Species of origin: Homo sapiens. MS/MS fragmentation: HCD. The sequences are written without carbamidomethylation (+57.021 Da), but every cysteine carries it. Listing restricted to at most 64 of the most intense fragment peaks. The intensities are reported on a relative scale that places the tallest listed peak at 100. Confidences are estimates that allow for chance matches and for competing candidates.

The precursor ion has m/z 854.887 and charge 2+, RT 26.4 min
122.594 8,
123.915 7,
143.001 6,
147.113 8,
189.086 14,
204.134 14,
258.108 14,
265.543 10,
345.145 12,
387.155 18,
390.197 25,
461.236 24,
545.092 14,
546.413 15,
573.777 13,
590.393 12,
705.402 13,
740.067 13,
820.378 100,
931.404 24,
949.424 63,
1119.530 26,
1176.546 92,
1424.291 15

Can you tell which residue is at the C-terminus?
Lysine, symbol K.

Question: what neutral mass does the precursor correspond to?
Mass (neutral) 1707.759 Da, computed as (m/z − 1.00728) × 2.

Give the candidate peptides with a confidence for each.
  TSSEQGGLEGSGSAAGEGK (0.99)

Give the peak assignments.
y1 (147.113), b2 (189.086), y2 (204.134), b3-H2O (258.108), b4-H2O (387.155), y4 (390.197), y5 (461.236), y10 (820.378), y11-H2O (931.404), y11 (949.424), y13 (1119.530), y14 (1176.546)